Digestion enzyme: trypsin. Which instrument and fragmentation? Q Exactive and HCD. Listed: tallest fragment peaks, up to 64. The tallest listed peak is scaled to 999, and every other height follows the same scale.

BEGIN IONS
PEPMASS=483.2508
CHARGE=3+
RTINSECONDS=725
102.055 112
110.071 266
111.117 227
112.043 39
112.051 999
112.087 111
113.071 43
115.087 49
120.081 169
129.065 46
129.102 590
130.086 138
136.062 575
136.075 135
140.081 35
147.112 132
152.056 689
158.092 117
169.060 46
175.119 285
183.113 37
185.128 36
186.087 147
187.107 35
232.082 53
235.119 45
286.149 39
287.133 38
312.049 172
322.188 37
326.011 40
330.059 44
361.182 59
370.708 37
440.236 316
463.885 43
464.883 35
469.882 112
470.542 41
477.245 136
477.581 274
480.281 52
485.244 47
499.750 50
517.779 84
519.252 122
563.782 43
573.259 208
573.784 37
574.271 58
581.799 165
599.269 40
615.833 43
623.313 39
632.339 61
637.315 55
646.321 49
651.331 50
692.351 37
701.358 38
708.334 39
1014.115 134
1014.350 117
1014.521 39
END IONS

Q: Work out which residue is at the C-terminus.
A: R = arginine.

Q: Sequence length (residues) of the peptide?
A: Residues: 11.

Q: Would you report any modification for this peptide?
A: The answer is no.

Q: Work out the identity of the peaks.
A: [(440.236, "y10^3"), (175.119, "y1"), (477.581, "prec-17^3"), (120.081, "imm(F)"), (581.799, "y9^2"), (477.245, "prec-18^3"), (158.092, "y1-17"), (102.055, "a1"), (112.087, "imm(R-17)"), (517.779, "y8^2"), (637.315, "b10^2"), (499.750, "b8^2"), (651.331, "y10-17^2"), (485.244, "b4"), (563.782, "b9^2"), (286.149, "b2"), (708.334, "y5"), (370.708, "b6^2"), (322.188, "y2")]

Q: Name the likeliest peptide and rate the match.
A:
1) ERQAVREEQFR (99%)